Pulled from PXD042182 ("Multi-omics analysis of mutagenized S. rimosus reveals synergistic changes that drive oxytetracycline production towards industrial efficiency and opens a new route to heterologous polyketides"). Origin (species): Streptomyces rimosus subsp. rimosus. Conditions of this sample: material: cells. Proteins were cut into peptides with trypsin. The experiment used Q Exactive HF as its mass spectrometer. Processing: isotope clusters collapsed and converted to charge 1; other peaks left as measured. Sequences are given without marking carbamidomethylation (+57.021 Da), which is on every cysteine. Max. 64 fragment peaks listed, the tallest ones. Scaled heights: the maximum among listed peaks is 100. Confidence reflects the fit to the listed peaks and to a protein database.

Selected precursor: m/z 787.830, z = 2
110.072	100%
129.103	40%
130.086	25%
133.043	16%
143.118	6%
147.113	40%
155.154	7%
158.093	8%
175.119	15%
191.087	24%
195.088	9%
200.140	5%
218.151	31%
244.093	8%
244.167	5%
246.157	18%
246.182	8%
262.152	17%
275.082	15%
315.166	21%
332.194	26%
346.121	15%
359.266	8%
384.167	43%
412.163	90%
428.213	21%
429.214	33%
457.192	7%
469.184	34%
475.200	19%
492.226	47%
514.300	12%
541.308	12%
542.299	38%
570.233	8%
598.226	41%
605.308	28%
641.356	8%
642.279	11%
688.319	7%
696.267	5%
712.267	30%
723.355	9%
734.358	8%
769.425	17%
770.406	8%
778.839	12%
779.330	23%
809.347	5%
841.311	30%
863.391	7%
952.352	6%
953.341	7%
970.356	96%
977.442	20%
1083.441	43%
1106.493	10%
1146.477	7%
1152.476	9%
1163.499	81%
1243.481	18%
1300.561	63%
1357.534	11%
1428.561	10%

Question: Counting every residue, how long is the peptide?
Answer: 13 amino acid residues.

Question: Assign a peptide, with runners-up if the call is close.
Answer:
1. [Gln->pyro-Glu]-QYHGENEEICNAK (0.99)

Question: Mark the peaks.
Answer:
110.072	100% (H immonium)
129.103	40% (y1-H2O)
130.086	25% (y1-NH3)
133.043	16% (C(cam) immonium)
143.118	6% (?)
147.113	40% (y1)
155.154	7% (?)
158.093	8% (?)
175.119	15% (?)
191.087	24% (?)
195.088	9% (int(HG))
200.140	5% (y2-H2O)
218.151	31% (y2)
244.093	8% (int(EN))
244.167	5% (?)
246.157	18% (?)
246.182	8% (?)
262.152	17% (?)
275.082	15% (int(CN))
315.166	21% (y3-NH3)
332.194	26% (y3)
346.121	15% (int(CNA))
359.266	8% (?)
384.167	43% (a3)
412.163	90% (b3)
428.213	21% (?)
429.214	33% (?)
457.192	7% (?)
469.184	34% (b4)
475.200	19% (y4-NH3)
492.226	47% (y4)
514.300	12% (?)
541.308	12% (?)
542.299	38% (?)
570.233	8% (a5)
598.226	41% (b5)
605.308	28% (y5)
641.356	8% (?)
642.279	11% (y11-NH3²⁺)
688.319	7% (?)
696.267	5% (?)
712.267	30% (b6)
723.355	9% (?)
734.358	8% (y6)
769.425	17% (?)
770.406	8% (?)
778.839	12% (prec-H2O²⁺)
779.330	23% (prec-NH3²⁺)
809.347	5% (?)
841.311	30% (b7)
863.391	7% (y7)
952.352	6% (b8-H2O)
953.341	7% (b8-NH3)
970.356	96% (b8)
977.442	20% (y8)
1083.441	43% (b9)
1106.493	10% (y9)
1146.477	7% (y10-NH3)
1152.476	9% (?)
1163.499	81% (y10)
1243.481	18% (b10)
1300.561	63% (y11)
1357.534	11% (b11)
1428.561	10% (b12)

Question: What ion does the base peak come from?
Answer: Assignment for m/z 110.072: H immonium, i.e. the immonium ion of histidine.

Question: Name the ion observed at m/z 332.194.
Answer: The signal at m/z 332.194 is annotated y3: the last 3 residues (NAK), charge 1+.

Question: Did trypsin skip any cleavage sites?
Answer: Missed cleavages: none.

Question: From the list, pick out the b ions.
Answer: b3, b4, b5, b6, b7, b8, b9, b10, b11 and b12.